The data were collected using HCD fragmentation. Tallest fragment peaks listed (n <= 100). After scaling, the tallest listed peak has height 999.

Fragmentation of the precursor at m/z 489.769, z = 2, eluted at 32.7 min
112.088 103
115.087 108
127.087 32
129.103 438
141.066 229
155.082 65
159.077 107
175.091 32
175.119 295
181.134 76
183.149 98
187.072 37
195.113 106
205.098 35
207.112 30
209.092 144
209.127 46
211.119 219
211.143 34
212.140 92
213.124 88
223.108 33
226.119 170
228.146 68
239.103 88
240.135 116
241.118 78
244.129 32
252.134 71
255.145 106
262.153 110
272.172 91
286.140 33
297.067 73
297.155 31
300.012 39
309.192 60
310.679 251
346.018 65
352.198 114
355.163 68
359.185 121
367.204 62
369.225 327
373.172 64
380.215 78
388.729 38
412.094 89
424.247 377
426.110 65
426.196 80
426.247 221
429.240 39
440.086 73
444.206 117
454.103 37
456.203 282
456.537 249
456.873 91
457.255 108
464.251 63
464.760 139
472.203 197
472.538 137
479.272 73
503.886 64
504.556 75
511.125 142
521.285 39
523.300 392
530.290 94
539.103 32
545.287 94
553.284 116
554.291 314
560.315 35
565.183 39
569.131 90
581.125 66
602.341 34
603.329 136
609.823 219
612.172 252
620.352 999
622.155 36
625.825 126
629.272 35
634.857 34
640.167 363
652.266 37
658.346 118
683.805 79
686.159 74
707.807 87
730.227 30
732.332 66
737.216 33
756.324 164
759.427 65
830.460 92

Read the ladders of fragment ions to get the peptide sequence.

The 2+ precursor ion, m/z 489.769, has neutral mass 977.523 Da.

y ions, from the C-terminus, starting at water plus a proton (19.018):
y1 175.119: +156.101 = R
y2 272.172: +97.053 = P
y3 369.225: +97.053 = P
y4 426.247: +57.022 = G
y5 523.300: +97.053 = P
y6 620.352: +97.052 = P
Whole peptide (MH+) minus the last y ion: 358.18 = a gap, not read here

Together the steps give [358.18 Da]PPGPPR, with each open stretch written as its mass.

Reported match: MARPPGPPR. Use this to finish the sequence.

MAR accounts for the 358.18 gap (calc. 358.179).
The whole peptide comes to 977.523 Da, against 977.523 measured.

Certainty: 99%
Identified fragments: [(112.088, "immonium R-NH3"), (175.091, "a2"), (175.119, "y1"), (252.134, "int PPG"), (255.145, "y2-NH3"), (262.153, "y5^2"), (272.172, "y2"), (310.679, "y6^2"), (352.198, "y3-NH3"), (359.185, "b3"), (369.225, "y3"), (380.215, "y7-NH3^2"), (388.729, "y7^2"), (424.247, "y8^2"), (426.247, "y4"), (523.300, "y5"), (603.329, "y6-NH3"), (620.352, "y6"), (759.427, "y7-NH3"), (830.460, "y8-NH3")]